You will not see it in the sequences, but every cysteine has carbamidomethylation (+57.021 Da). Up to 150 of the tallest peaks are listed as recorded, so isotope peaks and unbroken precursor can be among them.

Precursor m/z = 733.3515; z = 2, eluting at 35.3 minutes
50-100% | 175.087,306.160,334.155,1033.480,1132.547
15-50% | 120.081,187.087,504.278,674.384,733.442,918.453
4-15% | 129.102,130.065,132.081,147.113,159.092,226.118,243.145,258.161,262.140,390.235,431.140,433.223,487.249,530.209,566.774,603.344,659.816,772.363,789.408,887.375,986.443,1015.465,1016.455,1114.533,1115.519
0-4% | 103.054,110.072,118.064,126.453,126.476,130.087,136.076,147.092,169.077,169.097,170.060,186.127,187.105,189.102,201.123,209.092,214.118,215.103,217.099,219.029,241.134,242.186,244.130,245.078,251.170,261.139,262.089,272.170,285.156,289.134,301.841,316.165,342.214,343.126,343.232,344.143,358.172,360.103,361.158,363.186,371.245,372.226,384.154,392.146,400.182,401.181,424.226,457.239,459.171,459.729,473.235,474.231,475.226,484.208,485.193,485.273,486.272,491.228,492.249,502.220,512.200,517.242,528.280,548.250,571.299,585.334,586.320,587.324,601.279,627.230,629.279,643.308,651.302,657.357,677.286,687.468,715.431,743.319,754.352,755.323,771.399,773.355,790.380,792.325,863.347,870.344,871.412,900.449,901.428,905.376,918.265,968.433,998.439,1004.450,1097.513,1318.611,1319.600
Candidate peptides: {"FWVDEDAVNKDK": 0.99}
PTMs: none; Calculated mass: 1464.6885 Da; Share of listed intensity explained: 69%; Measured neutral mass: 1464.688 Da; Residues the ladder does not order: none
Peak assignments:
  120.081 Imm-F
  129.102 y1-18
  130.087 y1-17
  147.113 y1
  159.092 Imm-W
  187.105 VD-28 internal
  214.118 VN internal
  215.103 VD internal
  243.145 NK internal
  244.130 y2-18
  245.078 DE internal
  262.140 y2
  285.156 AVN internal
  306.160 a2
  334.155 b2
  342.214 VNK internal
  344.143 VDE internal
  358.172 NKD internal
  360.103 DED internal
  372.226 y3-18
  390.235 y3
  400.182 DAVN internal
  401.181 WVD internal
  431.140 DEDA internal
  433.223 b3
  457.239 VNKD internal
  459.171 VDED internal
  459.729 y8(2+)
  487.249 y4-17
  504.278 y4
  517.242 y9(2+)
  548.250 b4
  566.774 y10(2+)
  585.334 y5-18
  586.320 y5-17
  587.324 y5-17 iso1
  603.344 y5
  657.357 y6-17
  659.816 y11(2+)
  674.384 y6
  677.286 b5
  771.399 y7-18
  789.408 y7
  792.325 b6
  863.347 b7
  900.449 y8-18
  901.428 y8-17
  918.453 y8
  1015.465 y9-18
  1016.455 y9-17
  1033.480 y9
  1114.533 y10-18
  1115.519 y10-17
  1132.547 y10

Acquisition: Sample organism: Sordaria macrospora. Sample conditions: strain: R19027 (wild type); genotype: wild type; genome: PRJNA391581; material: mycelium; time: 7 days; medium: BMM liquid medium; method: trypsin digestion, pH 8. Proteins were digested with trypsin.